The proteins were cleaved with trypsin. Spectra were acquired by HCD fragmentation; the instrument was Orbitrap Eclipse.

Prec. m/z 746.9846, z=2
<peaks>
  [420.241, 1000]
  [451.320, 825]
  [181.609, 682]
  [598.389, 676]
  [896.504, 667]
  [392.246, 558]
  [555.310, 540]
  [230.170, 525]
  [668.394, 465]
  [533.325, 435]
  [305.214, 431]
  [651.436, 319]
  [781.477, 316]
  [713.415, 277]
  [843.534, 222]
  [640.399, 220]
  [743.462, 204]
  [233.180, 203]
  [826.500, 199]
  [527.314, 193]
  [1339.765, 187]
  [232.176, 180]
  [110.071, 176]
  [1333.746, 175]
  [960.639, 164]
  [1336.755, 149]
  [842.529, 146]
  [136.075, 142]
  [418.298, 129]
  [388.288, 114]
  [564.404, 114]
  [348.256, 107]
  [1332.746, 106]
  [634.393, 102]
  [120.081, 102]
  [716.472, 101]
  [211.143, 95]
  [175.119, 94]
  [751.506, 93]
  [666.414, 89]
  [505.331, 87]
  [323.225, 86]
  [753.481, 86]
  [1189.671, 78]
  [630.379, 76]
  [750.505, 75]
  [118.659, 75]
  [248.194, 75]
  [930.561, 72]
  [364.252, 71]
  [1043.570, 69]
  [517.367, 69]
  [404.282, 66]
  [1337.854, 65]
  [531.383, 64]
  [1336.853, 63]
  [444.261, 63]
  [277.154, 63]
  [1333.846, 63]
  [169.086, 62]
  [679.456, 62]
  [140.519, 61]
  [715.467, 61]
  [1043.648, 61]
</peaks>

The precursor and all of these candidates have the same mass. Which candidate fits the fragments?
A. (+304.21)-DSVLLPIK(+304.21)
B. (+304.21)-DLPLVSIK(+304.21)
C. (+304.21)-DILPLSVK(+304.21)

B, which is (+304.21)-DLPLVSIK(+304.21).

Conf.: 99%
Fragment assignments:
451.32 → y1
564.40 → y2
651.44 → y3
750.51 → y4
960.64 → y6
420.24 → b1
533.33 → b2
630.38 → b3
743.46 → b4
842.53 → b5
392.25 → a1
505.33 → a2
715.47 → a4
305.21 → intact tag
Another precursor seems to contribute: (+304.21)-SYLLDFK(+304.21), 2+, precursor 747.45. Ions: b2 555.31, y2 598.39, b3 668.39, y3 713.42, b4 781.48, y4 826.50, b5 896.50, b6 1043.57